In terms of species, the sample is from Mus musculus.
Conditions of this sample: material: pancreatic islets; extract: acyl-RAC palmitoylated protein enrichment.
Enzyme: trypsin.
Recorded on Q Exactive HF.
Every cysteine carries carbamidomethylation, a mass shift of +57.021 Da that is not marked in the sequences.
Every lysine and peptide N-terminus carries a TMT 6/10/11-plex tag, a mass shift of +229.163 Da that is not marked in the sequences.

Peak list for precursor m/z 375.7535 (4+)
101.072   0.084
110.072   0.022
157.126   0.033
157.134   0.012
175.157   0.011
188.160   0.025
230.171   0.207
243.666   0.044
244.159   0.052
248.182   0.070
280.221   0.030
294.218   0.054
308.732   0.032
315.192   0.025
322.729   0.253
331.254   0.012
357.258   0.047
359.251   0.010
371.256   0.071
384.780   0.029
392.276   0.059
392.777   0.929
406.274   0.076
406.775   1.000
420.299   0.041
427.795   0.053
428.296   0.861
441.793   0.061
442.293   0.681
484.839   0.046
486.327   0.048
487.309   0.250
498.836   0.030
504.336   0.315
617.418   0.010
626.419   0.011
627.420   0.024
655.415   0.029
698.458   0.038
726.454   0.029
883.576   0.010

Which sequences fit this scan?
KGPAAIQK
How sure: 99%

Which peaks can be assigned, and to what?
504.34 = y2 +QK, 617.42 = y3 +I, 294.22 = b1++ +K, 322.73 = b2++ +G, 371.26 = b3++ +P, 406.78 = b4++ +A, 883.58 = b5 +A, 442.29 = b5++, 498.84 = b6++ +I, 359.25 = y1-NH3, 486.33 = y2-H2O, 487.31 = y2-NH3, 244.16 = y2-NH3++, 627.42 = b2-NH3, 101.07 = immonium Q, 230.17 = whole tag

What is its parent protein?
Keratin, type I cytoskeletal 9 (KRT9, P35527, Homo sapiens), residues 192 to 199.

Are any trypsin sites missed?
1, on the C-terminal side of K1.

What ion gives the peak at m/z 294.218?
Identity of m/z 294.218: b1++ - the first residue (K), charge 2+.